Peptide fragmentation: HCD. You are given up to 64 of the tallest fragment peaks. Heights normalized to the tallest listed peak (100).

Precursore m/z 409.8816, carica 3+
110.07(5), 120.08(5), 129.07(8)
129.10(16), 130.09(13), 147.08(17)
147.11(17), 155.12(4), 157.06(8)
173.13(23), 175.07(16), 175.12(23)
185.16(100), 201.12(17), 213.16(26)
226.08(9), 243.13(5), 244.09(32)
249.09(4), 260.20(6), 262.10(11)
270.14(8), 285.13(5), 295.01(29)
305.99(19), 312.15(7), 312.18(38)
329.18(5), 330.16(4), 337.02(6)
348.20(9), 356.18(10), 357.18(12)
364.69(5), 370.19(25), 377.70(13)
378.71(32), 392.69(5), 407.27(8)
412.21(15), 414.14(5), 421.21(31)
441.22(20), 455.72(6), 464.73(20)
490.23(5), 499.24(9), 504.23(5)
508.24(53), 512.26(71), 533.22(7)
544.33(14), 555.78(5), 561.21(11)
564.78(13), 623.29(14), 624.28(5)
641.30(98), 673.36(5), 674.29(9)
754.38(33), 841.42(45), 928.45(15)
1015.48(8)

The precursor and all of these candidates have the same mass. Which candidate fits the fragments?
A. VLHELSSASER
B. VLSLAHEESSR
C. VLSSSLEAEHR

C, i.e. VLSSSLEAEHR. b and y ion matches: 5 for A, 7 for B and 15 for C.

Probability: 99%
Peaks accounted for:
a2: 185.16
y5: 641.30
y4: 512.26
y9++: 508.24
y7: 841.42
y2: 312.18
y6: 754.38
internal SSS-H2O: 244.09
y7++: 421.21
b2: 213.16
y1: 175.12
internal LS-CO: 173.13
y8++: 464.73
y3: 441.22
internal SS-CO: 147.08
internal LS: 201.12
internal SS: 175.07
y8: 928.45
y7-H2O++: 412.21
y5-H2O: 623.29
y6++: 377.70
y10++: 564.78
internal SSS: 262.10
y9-H2O++: 499.24
y9: 1015.48
internal SS-H2O: 157.06
y5-H2O++: 312.15
y8-H2O++: 455.72
internal LE: 243.13
y10-H2O++: 555.78
immonium H: 110.07
internal SLE: 330.16